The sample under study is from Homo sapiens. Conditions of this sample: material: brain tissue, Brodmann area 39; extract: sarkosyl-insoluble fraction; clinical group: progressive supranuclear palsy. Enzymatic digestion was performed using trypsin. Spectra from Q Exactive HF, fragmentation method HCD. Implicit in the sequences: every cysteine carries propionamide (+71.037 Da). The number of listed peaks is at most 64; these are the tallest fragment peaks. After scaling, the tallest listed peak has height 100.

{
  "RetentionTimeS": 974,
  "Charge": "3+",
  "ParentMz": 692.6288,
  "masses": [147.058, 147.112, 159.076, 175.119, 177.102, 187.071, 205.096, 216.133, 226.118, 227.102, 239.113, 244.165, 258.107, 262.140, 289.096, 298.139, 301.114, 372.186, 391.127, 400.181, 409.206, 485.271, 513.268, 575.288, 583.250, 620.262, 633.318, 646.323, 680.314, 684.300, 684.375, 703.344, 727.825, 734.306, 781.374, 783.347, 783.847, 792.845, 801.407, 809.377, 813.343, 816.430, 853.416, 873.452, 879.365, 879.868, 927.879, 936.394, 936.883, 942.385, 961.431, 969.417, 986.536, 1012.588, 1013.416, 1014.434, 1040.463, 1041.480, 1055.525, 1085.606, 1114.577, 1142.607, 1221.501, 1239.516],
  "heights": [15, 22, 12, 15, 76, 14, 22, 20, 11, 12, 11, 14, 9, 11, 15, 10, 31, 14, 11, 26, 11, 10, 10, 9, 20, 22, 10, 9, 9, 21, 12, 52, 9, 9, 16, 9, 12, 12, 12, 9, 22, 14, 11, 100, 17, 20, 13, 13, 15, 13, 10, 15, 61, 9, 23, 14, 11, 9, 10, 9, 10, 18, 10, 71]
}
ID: GFNCESKPEAEETCFDK - confident, 99%
Modified residues: only the fixed ones
Elemental formula: C87H130N22O33S2
Calculated monoisotopic mass: 2074.8612 Da
Error: +1.6 ppm
Backbone bonds with an ion: 12 of 16
From protein: Fibronectin (FN1, P02751)
Location: 84-100
Precursor neutral mass: 2074.865 Da
Fragment annotation: 147.112 -> y1, 177.102 -> a2, 205.096 -> b2, 262.140 -> y2, 298.139 -> PEA internal, 391.127 -> CES internal, 409.206 -> y3, 583.250 -> y4, 620.262 -> y10^2, 684.300 -> y5, 727.825 -> y12^2, 783.347 -> y13-H2O^2, 783.847 -> y13-H2O^2 isotope, 813.343 -> y6, 879.365 -> y14^2, 879.868 -> y14^2 isotope, 927.879 -> y15-NH3^2, 936.394 -> y15^2, 942.385 -> y7, 1013.416 -> y8, 1221.501 -> y10-H2O, 1239.516 -> y10